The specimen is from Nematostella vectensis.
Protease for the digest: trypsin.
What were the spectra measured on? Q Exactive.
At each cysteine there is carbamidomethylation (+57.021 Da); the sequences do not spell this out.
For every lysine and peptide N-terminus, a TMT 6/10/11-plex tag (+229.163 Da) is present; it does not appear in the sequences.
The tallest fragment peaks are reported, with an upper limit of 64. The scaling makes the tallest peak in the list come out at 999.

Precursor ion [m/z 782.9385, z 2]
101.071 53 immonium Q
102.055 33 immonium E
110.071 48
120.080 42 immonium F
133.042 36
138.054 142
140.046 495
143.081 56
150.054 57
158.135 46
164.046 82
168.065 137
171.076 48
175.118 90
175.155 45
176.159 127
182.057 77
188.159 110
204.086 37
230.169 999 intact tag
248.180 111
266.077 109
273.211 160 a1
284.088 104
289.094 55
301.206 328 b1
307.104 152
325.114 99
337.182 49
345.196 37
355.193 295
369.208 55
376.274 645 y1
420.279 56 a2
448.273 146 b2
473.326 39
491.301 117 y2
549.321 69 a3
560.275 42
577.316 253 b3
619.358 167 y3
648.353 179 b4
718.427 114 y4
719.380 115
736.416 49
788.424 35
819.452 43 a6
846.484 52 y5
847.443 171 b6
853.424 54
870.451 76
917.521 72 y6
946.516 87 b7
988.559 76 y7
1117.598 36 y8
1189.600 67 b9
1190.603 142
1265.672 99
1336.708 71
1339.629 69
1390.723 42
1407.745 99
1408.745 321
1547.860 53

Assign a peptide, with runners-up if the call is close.
AFEAAQVQDK, 99%

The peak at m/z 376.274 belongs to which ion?
m/z 376.274 is labelled y1, which refers to the last residue (K), charge 1+.